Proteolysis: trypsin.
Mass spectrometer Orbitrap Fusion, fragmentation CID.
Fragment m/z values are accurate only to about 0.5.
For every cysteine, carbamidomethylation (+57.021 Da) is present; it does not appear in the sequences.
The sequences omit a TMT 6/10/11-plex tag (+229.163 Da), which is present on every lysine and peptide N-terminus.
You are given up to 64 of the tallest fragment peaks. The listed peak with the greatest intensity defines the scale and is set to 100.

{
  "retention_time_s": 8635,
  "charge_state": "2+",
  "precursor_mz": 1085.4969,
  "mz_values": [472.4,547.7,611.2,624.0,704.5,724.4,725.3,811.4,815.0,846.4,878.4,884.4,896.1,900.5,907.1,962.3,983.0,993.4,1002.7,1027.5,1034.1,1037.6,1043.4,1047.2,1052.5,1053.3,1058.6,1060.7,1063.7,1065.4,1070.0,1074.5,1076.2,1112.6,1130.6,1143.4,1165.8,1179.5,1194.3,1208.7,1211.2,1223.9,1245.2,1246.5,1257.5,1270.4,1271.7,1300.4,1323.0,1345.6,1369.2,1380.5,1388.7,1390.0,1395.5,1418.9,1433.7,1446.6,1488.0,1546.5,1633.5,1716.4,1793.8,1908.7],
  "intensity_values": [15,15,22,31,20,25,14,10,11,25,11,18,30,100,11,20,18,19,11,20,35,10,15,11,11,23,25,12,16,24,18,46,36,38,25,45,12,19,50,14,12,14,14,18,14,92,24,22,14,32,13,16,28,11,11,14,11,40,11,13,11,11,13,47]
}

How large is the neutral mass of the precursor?
Using (m/z − 1.00728) × 2, the mass is 2168.979 Da.

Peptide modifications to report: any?
Nope.

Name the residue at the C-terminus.
Arginine [R].

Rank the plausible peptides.
MSYLTAMGADYLSCDSR
Match confidence: 99%

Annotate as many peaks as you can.
b3 (611.2), y5 (624.0), b4 (724.4), b4 M+1 (725.3), b6-H2O (878.4), b6 (896.1), y7 (900.5), b7 (1027.5), precursor-H2O^2+ (1076.2), y10 (1143.4), y11-NH3 (1257.5), b10 (1270.4), y12 (1345.6), b11 (1433.7), y13 (1446.6), b12 (1546.5), b14 (1793.8), b15 (1908.7)

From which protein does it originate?
Tight junction protein 2 (TJP2, Q9UDY2), residues 901 to 917.

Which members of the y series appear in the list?
y5, y7, y10, y12 and y13.